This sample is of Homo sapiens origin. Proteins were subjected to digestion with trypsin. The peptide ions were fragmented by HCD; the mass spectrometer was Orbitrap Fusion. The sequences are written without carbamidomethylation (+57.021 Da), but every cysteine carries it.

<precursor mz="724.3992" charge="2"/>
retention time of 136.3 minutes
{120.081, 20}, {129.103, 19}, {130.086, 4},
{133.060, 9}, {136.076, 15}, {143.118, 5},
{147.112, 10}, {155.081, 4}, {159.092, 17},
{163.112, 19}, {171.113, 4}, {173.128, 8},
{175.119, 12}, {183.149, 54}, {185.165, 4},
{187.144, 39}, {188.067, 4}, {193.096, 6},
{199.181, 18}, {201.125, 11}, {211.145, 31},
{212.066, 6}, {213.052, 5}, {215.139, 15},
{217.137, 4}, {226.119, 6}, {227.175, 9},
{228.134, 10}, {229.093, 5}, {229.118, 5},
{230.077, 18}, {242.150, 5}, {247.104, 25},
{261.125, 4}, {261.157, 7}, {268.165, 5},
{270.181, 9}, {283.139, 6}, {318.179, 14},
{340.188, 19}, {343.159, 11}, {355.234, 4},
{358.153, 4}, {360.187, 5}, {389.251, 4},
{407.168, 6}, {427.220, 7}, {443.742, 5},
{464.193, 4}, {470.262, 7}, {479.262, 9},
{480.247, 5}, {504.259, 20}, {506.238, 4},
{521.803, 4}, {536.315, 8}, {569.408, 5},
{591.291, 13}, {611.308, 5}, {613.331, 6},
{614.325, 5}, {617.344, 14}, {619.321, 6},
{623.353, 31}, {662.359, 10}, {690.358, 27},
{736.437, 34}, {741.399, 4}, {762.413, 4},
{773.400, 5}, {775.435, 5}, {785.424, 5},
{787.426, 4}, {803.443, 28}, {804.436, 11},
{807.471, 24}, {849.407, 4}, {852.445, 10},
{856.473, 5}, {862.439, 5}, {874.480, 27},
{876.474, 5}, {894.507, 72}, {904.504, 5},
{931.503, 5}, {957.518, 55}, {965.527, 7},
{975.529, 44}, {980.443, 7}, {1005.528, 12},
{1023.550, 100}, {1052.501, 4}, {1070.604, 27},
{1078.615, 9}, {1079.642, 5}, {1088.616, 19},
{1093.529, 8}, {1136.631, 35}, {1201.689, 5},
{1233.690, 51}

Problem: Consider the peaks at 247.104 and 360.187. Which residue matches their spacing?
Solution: Here the gap is 113.083, a match for leucine or isoleucine (L/I) with its residue mass of 113.084.

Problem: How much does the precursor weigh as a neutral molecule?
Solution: A neutral mass of 1446.784 Da follows from (m/z − 1.00728) × 2.

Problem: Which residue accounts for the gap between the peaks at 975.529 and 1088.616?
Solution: The spacing of 113.087 matches leucine or isoleucine (L/I), whose residue mass is 113.084.

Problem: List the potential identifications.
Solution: AIGPHDVLATLLNN
Confidence: 0.99

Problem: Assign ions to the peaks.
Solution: 133.060 [y1]; 247.104 [y2]; 360.187 [y3]; 242.150 [b3]; 591.291 [b6]; 690.358 [b7]; 803.443 [b8]; 874.480 [b9]; 975.529 [b10]; 1088.616 [b11]; 1201.689 [b12]; 229.093 [y2-H2O]; 230.077 [y2-NH3]; 343.159 [y3-NH3]; 785.424 [b8-H2O]; 856.473 [b9-H2O]; 957.518 [b10-H2O]; 479.262 [b10-H2O++]; 1070.604 [b11-H2O]; 662.359 [a7]; 268.165 [IGP internal]; 407.168 [GPHD internal]

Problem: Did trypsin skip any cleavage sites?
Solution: Zero missed sites.

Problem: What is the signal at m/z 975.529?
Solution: The ion at m/z 975.529 is b10, corresponding to the first 10 residues (AIGPHDVLAT), charge 1+.